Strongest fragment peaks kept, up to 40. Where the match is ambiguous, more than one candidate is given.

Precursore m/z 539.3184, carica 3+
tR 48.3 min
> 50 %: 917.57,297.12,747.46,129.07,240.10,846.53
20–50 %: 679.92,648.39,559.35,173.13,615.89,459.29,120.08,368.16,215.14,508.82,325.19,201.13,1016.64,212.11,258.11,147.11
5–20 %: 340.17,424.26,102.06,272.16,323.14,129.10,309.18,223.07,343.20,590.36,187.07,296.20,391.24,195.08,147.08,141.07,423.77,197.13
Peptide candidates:
1. EQGALTVAVVTRPFK (firm, 99%)
Modified residues: none
Molecular formula: C73H122N20O21
Precursor error: +14.9 ppm
Matched intensity: 82%
Cleavages seen: 10 of 14
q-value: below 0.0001
Precursor neutral mass: 1614.933 Da
Order not fixed by the main ion series: E1-Q2, G3-A4, T11-R12, P13-F14
Assignments:
- 102.06: a1
- 120.08: immonium F
- 129.07: GA internal
- 129.10: y1-H2O
- 147.11: y1
- 173.13: TV-CO internal
- 197.13: LT-H2O internal
- 201.13: TV internal
- 215.14: LT internal
- 240.10: b2-H2O
- 258.11: b2
- 272.16: TVA internal
- 297.12: b3-H2O
- 343.20: GALT internal
- 368.16: b4-H2O
- 391.24: y3
- 423.77: y7++
- 459.29: y8++
- 508.82: y9++
- 559.35: y10++
- 615.89: y11++
- 648.39: y5
- 679.92: y13++
- 747.46: y6
- 846.53: y7
- 917.57: y8
- 1016.64: y9

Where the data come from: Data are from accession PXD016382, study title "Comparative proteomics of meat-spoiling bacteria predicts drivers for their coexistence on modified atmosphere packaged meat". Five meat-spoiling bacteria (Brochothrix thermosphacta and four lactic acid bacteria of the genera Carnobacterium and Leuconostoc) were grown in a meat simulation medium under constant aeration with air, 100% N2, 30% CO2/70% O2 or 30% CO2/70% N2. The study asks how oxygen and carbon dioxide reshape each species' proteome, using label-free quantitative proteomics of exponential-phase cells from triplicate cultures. Recorded for this sample: material: bacterial cells; medium: meat simulation medium; time: exponential growth phase. The peptides result from digestion with trypsin. Spectra were recorded on Q Exactive HF-X using HCD fragmentation.